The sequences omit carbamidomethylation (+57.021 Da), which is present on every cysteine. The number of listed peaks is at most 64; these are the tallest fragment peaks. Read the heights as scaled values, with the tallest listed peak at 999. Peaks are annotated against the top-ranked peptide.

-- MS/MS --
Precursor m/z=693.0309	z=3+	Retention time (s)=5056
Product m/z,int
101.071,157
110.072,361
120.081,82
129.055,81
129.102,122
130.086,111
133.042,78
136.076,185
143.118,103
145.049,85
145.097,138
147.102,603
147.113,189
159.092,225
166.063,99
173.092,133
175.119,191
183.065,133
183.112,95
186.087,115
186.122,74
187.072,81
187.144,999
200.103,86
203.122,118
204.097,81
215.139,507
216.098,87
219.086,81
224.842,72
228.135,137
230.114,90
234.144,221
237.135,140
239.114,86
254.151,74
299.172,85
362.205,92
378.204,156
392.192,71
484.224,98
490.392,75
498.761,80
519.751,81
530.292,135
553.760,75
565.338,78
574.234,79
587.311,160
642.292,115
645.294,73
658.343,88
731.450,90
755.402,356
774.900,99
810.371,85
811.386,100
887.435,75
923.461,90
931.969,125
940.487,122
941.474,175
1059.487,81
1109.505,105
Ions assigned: 187.14 a2; 215.14 b2; 110.07 Imm-H; 755.40 y9; 147.11 y1; 136.08 Imm-Y; 587.31 y7; 378.20 y9^2; 228.14 int(LGG); 530.29 y6; 173.09 y4-NH3^2; 931.97 y20^2; 129.10 y1-H2O; 940.49 y12; 186.09 int(GGA); 130.09 y1-NH3; 811.39 y17^2; 362.21 y4; 923.46 y12-NH3; 230.11 int(AGT); 658.34 y8; 216.10 int(GTG); 299.17 int(LGGA); 887.44 b8; 186.12 y2-H2O
Peptide: TLLGAHYMHLGGAPAGPAGTGK [high]
Chemical formula: C92H145N27O26S
Matched intensity: 51%
Source protein: Uncharacterized protein (CHLRE_12g555950v5, A0A2K3D5V4)
Stretches of unproven order: T1-L2, L3-A5, H6-M8, H9-L10, G11-A13, P17-A18, G19-G21

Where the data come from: Biological source: Chlamydomonas reinhardtii. Sample details: strain: 21gr (CC-1690, mt+); genotype: wild type; material: cilia. Proteolysis was carried out with trypsin. The fragmentation method was HCD, and the measurements were made on Q Exactive HF.